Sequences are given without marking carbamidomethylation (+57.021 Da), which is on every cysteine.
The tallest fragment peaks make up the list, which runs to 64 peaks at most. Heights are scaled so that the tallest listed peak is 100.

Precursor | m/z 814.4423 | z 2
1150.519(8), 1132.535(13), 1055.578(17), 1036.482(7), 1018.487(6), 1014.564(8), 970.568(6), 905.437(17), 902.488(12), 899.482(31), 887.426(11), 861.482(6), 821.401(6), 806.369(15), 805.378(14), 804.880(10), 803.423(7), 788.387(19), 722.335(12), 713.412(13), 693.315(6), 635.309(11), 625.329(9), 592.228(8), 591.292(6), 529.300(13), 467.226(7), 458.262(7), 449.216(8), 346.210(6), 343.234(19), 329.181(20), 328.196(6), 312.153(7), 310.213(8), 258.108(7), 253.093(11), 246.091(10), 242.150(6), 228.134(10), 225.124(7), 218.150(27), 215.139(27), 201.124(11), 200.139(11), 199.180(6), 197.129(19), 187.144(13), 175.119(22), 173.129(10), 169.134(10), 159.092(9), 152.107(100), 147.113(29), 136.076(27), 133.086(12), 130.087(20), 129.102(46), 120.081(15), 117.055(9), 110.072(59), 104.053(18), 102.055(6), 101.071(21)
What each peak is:
- y1, 147.113
- y2, 343.234
- y3, 458.262
- y4, 529.300
- y6, 713.412
- y8, 899.482
- y10, 1055.578
- b2, 215.139
- y1-H2O, 129.102
- y1-NH3, 130.087
- b2-H2O, 197.129
- b3-H2O, 310.213
- a2, 187.144
- internal-GEA, 258.108
- internal-TLN, 329.181
- immonium E, 102.055
- immonium M, 104.053
Sequence: ITLNMGVGEAIADK[Crotonyl]K
Certainty: confident
Mods: crotonylation on K14
Molecular formula: C71H122N18O23S
Backbone bonds with an ion: 8 of 14
Protein: Large ribosomal subunit protein uL5 (rplE, P62401)
Taxon: Escherichia coli
Residues the ladder does not order: I1-T2, L3-M5, G6-V7, G8-E9, A10-I11

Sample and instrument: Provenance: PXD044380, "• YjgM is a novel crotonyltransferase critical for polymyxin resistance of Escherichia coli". The sample analysed here came from Escherichia coli. Experimental condition: material: whole-cell protein; genotype: wild type; extract: crotonyl-lysine peptide enrichment. Enzyme: trypsin. Instrument: Q Exactive; fragmentation: HCD.